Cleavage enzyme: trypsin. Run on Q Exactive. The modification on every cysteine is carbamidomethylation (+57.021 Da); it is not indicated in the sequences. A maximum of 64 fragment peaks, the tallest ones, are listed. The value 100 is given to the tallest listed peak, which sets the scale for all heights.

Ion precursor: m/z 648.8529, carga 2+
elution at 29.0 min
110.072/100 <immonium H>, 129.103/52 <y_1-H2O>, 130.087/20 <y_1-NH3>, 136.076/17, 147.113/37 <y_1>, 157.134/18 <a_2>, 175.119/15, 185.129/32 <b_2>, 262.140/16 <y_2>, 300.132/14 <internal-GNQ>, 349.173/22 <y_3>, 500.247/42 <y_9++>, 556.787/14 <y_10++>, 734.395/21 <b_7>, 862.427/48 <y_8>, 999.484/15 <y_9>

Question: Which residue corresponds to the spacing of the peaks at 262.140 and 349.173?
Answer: For a gap of 87.033, the match is serine (S), with residue mass 87.032.

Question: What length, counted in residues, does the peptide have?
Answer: 12 amino acid residues.

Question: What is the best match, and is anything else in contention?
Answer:
1. IALHGNQITSDK, 0.99

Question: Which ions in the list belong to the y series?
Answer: y1, y2, y3, y8, y9 and y10.

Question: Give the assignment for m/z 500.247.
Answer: m/z 500.247 corresponds to y_9++, i.e. the last 9 residues (HGNQITSDK), charge 2+.

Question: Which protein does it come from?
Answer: Fibromodulin (FMOD, A0A9L0QXV6), residues 134 to 145; number of other genes with the same peptide: 1.

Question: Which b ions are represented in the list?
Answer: b2 and b7.